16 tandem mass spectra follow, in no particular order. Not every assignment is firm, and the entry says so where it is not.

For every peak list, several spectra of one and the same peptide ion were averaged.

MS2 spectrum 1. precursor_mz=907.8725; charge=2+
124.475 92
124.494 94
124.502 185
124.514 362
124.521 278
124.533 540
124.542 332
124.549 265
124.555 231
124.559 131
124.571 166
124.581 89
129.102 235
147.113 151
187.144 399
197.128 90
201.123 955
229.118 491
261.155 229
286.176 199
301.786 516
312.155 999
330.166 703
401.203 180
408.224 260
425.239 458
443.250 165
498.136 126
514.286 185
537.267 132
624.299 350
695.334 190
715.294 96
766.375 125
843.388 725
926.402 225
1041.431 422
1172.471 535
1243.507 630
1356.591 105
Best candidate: DITLAMDC(+57.02)AAS(+79.97)EFYK (prob. 0.65) / DITLAMDC(+57.02)AASEFY(+79.97)K (prob. 0.25)
Fragment assignments (first sequence): b3-H2O (312.155), a2 (201.123), b3 (330.166), b2 (229.118), b4-H2O (425.239), y1-H2O (129.102), int. TLA (286.176), b5 (514.286), b4 (443.250), y1 (147.113)

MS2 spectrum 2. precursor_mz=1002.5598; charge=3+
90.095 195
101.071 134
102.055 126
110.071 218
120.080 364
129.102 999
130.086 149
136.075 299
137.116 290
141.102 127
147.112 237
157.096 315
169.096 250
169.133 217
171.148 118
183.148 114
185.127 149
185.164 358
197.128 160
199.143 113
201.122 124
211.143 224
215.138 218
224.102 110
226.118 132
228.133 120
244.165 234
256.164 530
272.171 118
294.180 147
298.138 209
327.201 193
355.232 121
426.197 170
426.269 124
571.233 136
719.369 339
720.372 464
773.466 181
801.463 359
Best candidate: GVVVAIDK(+8.01)DVVLVDAGLKSESAIPAEQFK (prob. 0.90)
Elemental formula: C129[13C]6H225N31[15N]2O43
Fragment assignments: a2 (129.102), b3 (256.164), imm F (120.080), y6 (719.369), b2 (157.096), y1 (147.112), int. PAE (298.138), b8-NH3 (773.466), int. PAEQ (426.197), y1-NH3 (130.086), y2 (294.180), imm Q (101.071), imm E (102.055), b5 (426.269), b4 (355.232)

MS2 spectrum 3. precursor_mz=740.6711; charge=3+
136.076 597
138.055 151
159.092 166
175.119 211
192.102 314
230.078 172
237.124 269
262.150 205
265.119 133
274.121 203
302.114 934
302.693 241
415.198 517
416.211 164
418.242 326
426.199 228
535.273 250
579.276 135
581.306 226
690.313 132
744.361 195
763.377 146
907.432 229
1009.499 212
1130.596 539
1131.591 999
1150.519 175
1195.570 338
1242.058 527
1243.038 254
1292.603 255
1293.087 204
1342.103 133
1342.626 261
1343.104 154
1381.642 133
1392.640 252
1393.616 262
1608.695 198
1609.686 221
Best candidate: DWLVNM(+15.99)SVWYM(+15.99)DIDTTAK (prob. 0.45) / DWLVNMSVW(+15.99)YM(+15.99)DIDTTAK (prob. 0.10)
Fragment assignments (first sequence): b2 (302.114), imm Y (136.076), b3 (415.198), y10-CH4SO (1195.570), b11-CH4SO (1393.616), b10-H2O (1292.603), y5 (535.273), a2 (274.121), imm W (159.092), y7 (763.377)

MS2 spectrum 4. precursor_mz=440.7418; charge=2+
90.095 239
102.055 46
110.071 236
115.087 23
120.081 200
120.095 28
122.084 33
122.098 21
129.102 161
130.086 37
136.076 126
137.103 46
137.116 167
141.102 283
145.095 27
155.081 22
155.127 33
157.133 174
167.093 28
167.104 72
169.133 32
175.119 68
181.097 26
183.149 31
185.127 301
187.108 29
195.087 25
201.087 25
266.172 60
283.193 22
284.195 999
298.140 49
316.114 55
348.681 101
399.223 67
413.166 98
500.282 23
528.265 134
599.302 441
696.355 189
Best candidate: LAPAEDVR(+10.01) (prob. 0.99)
Elemental formula: C31[13C]6H63N7[15N]4O13
Fragment assignments: y2 (284.195), y5 (599.302), b2 (185.127), b7 (696.355), a2 (157.133), y4 (528.265), y6++ (348.681), int. PAED (413.166), y3 (399.223), int. AED (316.114), int. PAE (298.140), imm E (102.055), int. AE (201.087)

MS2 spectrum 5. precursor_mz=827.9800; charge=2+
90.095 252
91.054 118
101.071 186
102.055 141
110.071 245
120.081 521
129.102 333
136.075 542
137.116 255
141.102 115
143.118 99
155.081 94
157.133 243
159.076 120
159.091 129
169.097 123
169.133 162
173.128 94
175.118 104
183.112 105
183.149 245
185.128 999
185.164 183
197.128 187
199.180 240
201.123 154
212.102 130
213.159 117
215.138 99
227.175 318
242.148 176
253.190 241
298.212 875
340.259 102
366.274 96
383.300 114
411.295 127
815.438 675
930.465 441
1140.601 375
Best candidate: IALLLPLN(+0.98)GQ(+0.98)AAVFGR (prob. 0.60) / TVLM(+15.99)VTHRLRGLSR (prob. 0.10) / IALLLPLN(+0.98)GQAAVFGR(+0.98) (prob. 0.10)
Fragment assignments (first sequence): b2 (185.128), b3 (298.212), imm F (120.081), a2 (157.133), int. AAV (242.148), b4 (411.295), a4 (383.300), y1 (175.118), int. LLL (340.259)

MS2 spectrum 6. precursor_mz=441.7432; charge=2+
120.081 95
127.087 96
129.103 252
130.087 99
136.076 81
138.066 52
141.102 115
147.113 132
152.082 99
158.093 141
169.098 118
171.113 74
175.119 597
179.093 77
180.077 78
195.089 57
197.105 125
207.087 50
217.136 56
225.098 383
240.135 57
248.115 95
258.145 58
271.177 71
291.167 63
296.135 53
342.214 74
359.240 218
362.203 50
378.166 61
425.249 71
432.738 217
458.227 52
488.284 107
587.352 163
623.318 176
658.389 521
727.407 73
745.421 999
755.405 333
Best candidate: HSAVEALR (prob. 0.99)
Elemental formula: C37H63N13O12
Fragment assignments: y7 (745.421), y1 (175.119), y6 (658.389), b2 (225.098), y3 (359.240), precursor-H2O++ (432.738), y5 (587.352), y1-NH3 (158.093), a2 (197.105), y4 (488.284), int. AV (171.113), y3-NH3 (342.214), y7-H2O (727.407), y2-NH3 (271.177), int. SAV (258.145), int. SAV-H2O (240.135), b3 (296.135), b2-H2O (207.087)

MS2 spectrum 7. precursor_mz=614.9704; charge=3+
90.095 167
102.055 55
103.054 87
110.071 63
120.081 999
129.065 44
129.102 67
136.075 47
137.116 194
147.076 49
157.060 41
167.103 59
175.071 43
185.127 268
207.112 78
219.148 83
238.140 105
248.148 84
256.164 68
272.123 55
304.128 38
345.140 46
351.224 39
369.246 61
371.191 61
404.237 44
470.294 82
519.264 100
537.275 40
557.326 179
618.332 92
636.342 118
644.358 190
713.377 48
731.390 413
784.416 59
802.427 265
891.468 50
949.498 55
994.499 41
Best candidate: EK(+0.98)GVDVVSSF(+0.98)ASSSTLAR(+0.98) (prob. 0.60) / GERKISWM(+15.99)EIYTGEK (prob. 0.05)
Fragment assignments (first sequence): imm F (120.081), y6-NH3 (618.332), int. GVDV (371.191), a1 (102.055), int. GVD (272.123)

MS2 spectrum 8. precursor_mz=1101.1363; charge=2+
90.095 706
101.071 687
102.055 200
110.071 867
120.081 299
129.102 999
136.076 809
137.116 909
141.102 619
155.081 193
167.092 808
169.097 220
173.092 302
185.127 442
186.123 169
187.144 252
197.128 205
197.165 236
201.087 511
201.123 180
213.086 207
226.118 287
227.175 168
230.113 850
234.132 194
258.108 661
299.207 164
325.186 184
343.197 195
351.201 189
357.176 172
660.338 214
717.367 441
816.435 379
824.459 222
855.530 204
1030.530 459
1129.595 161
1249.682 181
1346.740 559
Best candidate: KTLLTQVAPPGVTAH(+57.02)VVDVAK (prob. 0.50) / KTLLTQVAPPGVTAHVVD(+57.02)VAK (prob. 0.05)
Fragment assignments (first sequence): y1-H2O (129.102), imm H (110.071), imm Q (101.071), y13 (1346.740), y7 (824.459), b8 (855.530), y12 (1249.682), y2-NH3 (201.123), y3-H2O (299.207)

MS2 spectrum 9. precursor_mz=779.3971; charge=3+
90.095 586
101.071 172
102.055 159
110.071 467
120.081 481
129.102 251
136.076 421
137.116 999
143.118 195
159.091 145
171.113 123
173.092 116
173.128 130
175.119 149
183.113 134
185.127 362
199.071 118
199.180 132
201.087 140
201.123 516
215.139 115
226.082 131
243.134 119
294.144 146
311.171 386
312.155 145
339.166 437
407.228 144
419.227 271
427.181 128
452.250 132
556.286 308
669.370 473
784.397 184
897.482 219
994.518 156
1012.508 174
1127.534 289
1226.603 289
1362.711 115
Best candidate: QNLLDIESLK(-17.03)VDDLDIHAYR(-17.03) (prob. 0.60) / ATAIDPSVVGEDGVYHHTGRVR (prob. 0.05)
Fragment assignments (first sequence): imm H (110.071), b3-NH3 (339.166), imm Y (136.076), a1 (101.071), imm E (102.055), b4-NH3 (452.250), b2-NH3 (226.082)

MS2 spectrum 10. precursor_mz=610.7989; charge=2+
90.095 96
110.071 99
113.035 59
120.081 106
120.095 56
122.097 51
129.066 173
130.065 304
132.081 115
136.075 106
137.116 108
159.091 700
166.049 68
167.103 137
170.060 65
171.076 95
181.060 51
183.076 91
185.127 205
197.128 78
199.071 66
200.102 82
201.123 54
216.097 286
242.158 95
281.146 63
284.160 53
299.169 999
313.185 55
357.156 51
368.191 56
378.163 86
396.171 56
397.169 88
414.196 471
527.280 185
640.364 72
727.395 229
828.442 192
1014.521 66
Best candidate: TNWTSLLN(+0.98)GGR(+0.98) (prob. 0.45) / TN(+0.98)WTSLLN(+0.98)GGR (prob. 0.10)
Fragment assignments (first sequence): imm W (159.091), b2 (216.097), b2-NH3 (199.071)

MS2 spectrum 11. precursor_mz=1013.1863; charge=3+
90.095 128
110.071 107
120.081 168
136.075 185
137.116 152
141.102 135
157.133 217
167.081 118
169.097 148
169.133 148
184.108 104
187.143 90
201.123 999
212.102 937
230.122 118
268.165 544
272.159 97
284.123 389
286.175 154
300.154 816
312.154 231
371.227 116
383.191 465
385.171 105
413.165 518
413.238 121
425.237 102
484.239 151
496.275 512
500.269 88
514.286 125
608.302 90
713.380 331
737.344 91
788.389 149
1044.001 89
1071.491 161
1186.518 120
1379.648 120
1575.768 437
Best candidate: DIALTIPNLPADEVPVGK(+8.01)DENDNVEVSR(+10.01) (prob. 0.90)
Elemental formula: C117[13C]12H211N29[15N]6O48
Fragment assignments: a2 (201.123), int. PN (212.102), b3 (300.154), int. ALT-H2O (268.165), int. PADE (413.165), b5-H2O (496.275), y14 (1575.768), int. PAD (284.123), y6 (713.380), y9 (1071.491), int. ALT (286.175), y14++ (788.389), int. PA (169.097), int. PA-CO (141.102), b5 (514.286), b4 (413.238), y10 (1186.518), y12 (1379.648), y3 (371.227), int. PN-CO (184.108), int. EVPV (425.237), y2 (272.159), int. PNLPAD (608.302), y19++ (1044.001), y4 (500.269)

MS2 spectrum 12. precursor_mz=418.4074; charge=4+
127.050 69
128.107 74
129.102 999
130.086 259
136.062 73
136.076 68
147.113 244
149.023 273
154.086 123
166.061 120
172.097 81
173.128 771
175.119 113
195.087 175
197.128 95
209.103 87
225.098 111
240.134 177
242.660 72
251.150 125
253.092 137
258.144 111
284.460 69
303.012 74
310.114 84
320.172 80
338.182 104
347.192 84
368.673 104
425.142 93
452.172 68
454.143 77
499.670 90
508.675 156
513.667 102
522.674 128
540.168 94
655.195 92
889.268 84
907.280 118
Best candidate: SIHGDDDDH(+79.97)DHAEK (prob. 0.60)
Fragment assignments: y1-H2O (129.102), a2 (173.128), y1-NH3 (130.086), y1 (147.113), y2-H2O (258.144), b3 (338.182), int. HGDD (425.142), int. HGD (310.114), y3 (347.192), b3-H2O (320.172)

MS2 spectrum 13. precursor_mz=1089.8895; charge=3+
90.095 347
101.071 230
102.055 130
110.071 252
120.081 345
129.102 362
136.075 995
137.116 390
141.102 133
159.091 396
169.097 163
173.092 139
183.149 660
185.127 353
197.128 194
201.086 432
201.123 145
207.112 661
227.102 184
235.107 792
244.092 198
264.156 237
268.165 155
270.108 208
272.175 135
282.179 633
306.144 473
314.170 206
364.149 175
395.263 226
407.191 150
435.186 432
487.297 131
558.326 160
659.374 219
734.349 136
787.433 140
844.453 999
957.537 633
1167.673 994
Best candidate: AYAEIWLDQEK(+8.01)VATTDEEPILGQTYLPR(+10.01) (prob. 0.90)
Elemental formula: C135[13C]12H225N29[15N]6O48
Fragment assignments: y7 (844.453), imm Y (136.075), y10 (1167.673), b2 (235.107), a2 (207.112), y2 (282.179), y8 (957.537), b3 (306.144), int. AE (201.086), b4 (435.186), imm W (159.091), y1 (185.127), imm Q (101.071), y3 (395.263), y5 (659.374), int. AEI (314.170), int. DQ (244.092), int. EP (227.102), int. YAE (364.149), y4 (558.326), a4 (407.191), y6 (787.433), int. AT (173.092), b6 (734.349), imm E (102.055)

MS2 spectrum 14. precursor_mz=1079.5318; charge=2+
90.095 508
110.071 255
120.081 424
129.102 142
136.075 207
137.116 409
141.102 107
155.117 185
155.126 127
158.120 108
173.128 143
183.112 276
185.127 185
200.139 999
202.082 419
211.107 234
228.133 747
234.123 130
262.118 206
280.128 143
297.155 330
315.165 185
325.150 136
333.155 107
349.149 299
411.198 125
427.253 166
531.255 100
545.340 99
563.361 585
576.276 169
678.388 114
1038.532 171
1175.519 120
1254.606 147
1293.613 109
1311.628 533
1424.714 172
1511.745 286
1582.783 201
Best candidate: NLSNFASLGSQC(+58.01)TVDR(+10.01)ELK(+8.01) (prob. 0.99)
Elemental formula: C77[13C]12H146N20[15N]6O33S
Fragment assignments: a2 (200.139), b2 (228.133), y4 (563.361), y11 (1311.628), imm F (120.081), int. SN (202.082), y1-H2O (137.116), b3-H2O (297.155), int. SNF (349.149), y13 (1511.745), b2-NH3 (211.107), int. NF (262.118), y14 (1582.783), b3 (315.165), y12 (1424.714), b5 (576.276), y10 (1254.606), int. NF-CO (234.123), y1 (155.126), b4-H2O (411.198), y5 (678.388), y11-H2O (1293.613), int. NFA (333.155)

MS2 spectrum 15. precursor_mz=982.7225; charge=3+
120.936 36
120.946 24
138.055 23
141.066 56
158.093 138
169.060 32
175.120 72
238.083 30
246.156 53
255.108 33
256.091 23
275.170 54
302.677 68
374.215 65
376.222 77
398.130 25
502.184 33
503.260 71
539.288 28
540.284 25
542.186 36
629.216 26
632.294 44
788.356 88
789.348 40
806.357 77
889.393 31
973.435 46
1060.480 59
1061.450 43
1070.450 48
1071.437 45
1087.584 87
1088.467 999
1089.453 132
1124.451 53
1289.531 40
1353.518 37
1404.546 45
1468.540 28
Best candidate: NDGSEGM(+15.99)LGAGTGMDANGGNGNM(+15.99)SSEEQAR (prob. 0.30) / NDGSEGMLGAGTGM(+15.99)DANGGNGNM(+15.99)SSEEQAR (prob. 0.25)
Fragment assignments (first sequence): b12-H2O (1088.467), y1-NH3 (158.093), b12-NH3 (1089.453), y7-H2O (788.356), y7 (806.357), y1 (175.120), y4 (503.260), y3 (374.215), y2 (246.156), y10 (1124.451), y5 (632.294), y7-NH3 (789.348), b6-H2O (542.186), y8-CH4SO (889.393)

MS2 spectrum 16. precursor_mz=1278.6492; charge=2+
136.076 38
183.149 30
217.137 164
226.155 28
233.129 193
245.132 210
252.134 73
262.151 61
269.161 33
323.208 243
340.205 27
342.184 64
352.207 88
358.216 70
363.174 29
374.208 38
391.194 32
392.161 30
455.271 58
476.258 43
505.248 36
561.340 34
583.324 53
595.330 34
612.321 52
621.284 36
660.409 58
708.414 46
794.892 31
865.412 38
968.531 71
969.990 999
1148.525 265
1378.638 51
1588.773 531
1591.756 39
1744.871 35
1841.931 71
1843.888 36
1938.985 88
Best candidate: MILPYPPGVPLVMPGEMITEESR (prob. 0.99)
Elemental formula: C115H186N26O33S3
Fragment assignments: y18++ (969.990), y14 (1588.773), y10 (1148.525), b2 (245.132), a2 (217.137), y18 (1938.985), int. PPG (252.134), b9 (968.531), y17 (1841.931), b3 (358.216), y2 (262.151), b4 (455.271), y12 (1378.638), imm Y (136.076), y7 (865.412), int. LPY (374.208), y5 (621.284), y16 (1744.871), int. PPGVPL (561.340), int. PLVMPG (595.330), y3 (391.194), y14++ (794.892), b3-H2O (340.205)

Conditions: The sample was taken from Escherichia coli. Frag. method: HCD.